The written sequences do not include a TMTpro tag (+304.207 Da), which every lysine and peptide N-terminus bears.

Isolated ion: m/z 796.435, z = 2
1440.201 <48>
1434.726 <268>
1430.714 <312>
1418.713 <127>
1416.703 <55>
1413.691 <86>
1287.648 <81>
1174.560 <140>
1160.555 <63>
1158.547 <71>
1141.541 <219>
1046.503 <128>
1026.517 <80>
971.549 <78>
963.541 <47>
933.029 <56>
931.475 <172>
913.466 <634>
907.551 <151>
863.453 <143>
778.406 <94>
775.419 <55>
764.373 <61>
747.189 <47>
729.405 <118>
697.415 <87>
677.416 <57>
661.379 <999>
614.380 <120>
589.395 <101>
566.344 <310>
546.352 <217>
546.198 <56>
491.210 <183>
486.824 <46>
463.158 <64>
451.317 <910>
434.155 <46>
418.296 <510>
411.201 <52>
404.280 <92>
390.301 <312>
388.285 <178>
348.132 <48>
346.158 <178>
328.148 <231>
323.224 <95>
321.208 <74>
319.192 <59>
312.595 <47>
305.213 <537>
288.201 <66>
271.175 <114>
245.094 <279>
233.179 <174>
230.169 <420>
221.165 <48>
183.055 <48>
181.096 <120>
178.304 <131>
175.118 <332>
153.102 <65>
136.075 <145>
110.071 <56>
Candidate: IQDW[Oxidation]YDK [probable]
PTMs: oxidation on W4 | Molecular formula: C61[13C]14H112N12[15N]4O21 | Calculated mass: 1590.8539 Da | Intensity explained: 51% | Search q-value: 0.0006 | Species: Homo sapiens | Precursor neutral mass: 1590.855 Da | Stretches of unproven order: none
Fragment ions: 451.317 -> y1, 566.344 -> y2, 729.405 -> y3, 931.475 -> y4, 1046.503 -> y5, 1174.560 -> y6, 418.296 -> b1, 546.352 -> b2, 661.379 -> b3, 863.453 -> b4, 1026.517 -> b5, 1141.541 -> b6, 913.466 -> y4-H2O, 390.301 -> a1, 136.075 -> Imm-Y, 305.213 -> intact tag

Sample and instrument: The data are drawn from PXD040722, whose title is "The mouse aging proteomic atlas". The biological material was derived from Mus musculus. Experimental condition: strain: C57BL/6J; genotype: wild type; mixed in run: ages 6, 15, 24 and 30 months. Protein digestion was performed with trypsin. Acquisition was done on Orbitrap Fusion Lumos.